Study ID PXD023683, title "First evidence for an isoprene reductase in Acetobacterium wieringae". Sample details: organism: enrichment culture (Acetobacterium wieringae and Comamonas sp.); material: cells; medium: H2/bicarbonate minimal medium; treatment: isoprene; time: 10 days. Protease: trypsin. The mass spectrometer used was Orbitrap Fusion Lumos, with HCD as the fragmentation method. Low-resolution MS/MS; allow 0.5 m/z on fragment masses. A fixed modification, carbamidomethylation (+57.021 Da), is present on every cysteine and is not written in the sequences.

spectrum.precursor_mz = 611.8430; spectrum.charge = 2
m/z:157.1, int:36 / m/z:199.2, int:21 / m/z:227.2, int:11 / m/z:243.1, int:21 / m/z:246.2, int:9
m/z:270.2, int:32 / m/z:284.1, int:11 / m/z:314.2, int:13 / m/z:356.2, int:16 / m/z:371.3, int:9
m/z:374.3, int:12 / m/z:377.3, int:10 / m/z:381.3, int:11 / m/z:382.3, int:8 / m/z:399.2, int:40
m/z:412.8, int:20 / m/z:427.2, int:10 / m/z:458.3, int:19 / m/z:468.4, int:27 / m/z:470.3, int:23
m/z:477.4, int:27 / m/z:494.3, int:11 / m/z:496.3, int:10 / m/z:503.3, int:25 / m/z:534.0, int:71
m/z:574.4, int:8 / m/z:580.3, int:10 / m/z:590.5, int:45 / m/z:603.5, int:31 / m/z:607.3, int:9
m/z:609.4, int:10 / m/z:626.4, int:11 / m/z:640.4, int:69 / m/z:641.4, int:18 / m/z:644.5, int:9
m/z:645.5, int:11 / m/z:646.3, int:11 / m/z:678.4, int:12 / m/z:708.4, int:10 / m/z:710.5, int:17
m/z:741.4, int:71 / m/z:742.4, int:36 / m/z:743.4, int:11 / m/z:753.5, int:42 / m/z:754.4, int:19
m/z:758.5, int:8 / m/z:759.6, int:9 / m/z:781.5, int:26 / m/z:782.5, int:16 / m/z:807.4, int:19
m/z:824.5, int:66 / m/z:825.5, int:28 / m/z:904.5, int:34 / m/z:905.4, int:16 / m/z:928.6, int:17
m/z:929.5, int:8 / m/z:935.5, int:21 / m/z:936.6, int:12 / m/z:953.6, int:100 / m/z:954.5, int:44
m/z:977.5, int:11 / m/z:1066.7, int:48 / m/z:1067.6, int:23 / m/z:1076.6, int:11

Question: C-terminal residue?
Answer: The residue is lysine (K).

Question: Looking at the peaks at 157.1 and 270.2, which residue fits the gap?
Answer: Subtraction gives 113.1, which matches the residue mass of leucine or isoleucine (L/I) (113.1).

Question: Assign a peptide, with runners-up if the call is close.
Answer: [Carbamyl]-IIEAIHEQVK
Est. probability: 85%
Alternative assignments: something unlisted (15%)

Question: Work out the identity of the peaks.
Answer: 157.1 -> b1, 246.2 -> y2, 270.2 -> b2, 356.2 -> y3-H2O, 371.3 -> a3, 374.3 -> y3, 377.3 -> y6 2+, 381.3 -> b3-H2O, 399.2 -> b3, 412.8 -> y7 2+, 470.3 -> b4, 477.4 -> y8 2+, 503.3 -> y4, 534.0 -> y9 2+, 640.4 -> y5, 641.4 -> y5 iso1, 753.5 -> y6, 754.4 -> y6 iso1, 824.5 -> y7, 825.5 -> y7 iso1, 935.5 -> y8-H2O, 936.6 -> y8-H2O iso1, 953.6 -> y8, 954.5 -> y8 iso1, 977.5 -> b8, 1066.7 -> y9, 1067.6 -> y9 iso1, 1076.6 -> b9

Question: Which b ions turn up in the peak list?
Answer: b1, b2, b3, b4, b8 and b9.

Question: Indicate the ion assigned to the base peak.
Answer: The peak at m/z 953.6 is assigned to y8, which represents the last 8 residues (EAIHEQVK), charge 1+.

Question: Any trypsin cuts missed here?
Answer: No.